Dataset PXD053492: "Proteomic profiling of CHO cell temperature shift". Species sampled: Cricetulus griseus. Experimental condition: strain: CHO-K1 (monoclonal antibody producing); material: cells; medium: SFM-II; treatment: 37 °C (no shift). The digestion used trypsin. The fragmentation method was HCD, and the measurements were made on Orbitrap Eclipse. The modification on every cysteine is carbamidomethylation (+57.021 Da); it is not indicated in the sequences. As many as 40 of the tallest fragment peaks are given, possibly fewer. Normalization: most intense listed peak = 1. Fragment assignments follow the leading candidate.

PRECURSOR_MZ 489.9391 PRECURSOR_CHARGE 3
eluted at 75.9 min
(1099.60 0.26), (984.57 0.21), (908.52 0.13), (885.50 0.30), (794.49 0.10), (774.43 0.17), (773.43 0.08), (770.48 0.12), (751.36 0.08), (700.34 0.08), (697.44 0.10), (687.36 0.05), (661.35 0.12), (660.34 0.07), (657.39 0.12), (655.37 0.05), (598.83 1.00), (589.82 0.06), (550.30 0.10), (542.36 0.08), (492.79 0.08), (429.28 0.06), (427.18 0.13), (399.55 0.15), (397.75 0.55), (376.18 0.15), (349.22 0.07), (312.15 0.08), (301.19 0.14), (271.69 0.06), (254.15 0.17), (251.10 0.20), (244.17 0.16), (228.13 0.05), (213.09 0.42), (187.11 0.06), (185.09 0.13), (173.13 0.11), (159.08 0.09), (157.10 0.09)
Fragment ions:
| m/z | ion |
|---|---|
| 244.17 | y2 |
| 301.19 | y3 |
| 429.28 | y4 |
| 542.36 | y5 |
| 271.69 | y5++ |
| 657.39 | y6 |
| 770.48 | y7 |
| 885.50 | y8 |
| 984.57 | y9 |
| 492.79 | y9++ |
| 1099.60 | y10 |
| 550.30 | y10++ |
| 598.83 | y11++ |
| 399.55 | y11+++ |
| 655.37 | y12++ |
| 159.08 | b2 |
| 661.35 | b13++ |
| 589.82 | y11-H2O++ |
| 254.15 | b3-H2O |
| 185.09 | internal PD-CO |
| 213.09 | internal PD |
| 312.15 | internal PDV |
| 427.18 | internal PDVD |
ID: ASLPDVDLDLKGPK
Confidence: 0.99
Alternatives: none found
Modifications: none; Formula: C65H110N16O22; Matched intensity: 66%; Bond coverage: 12 of 13; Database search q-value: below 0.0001; Precursor neutral mass: 1466.795 Da; Stretches of unproven order: A1-S2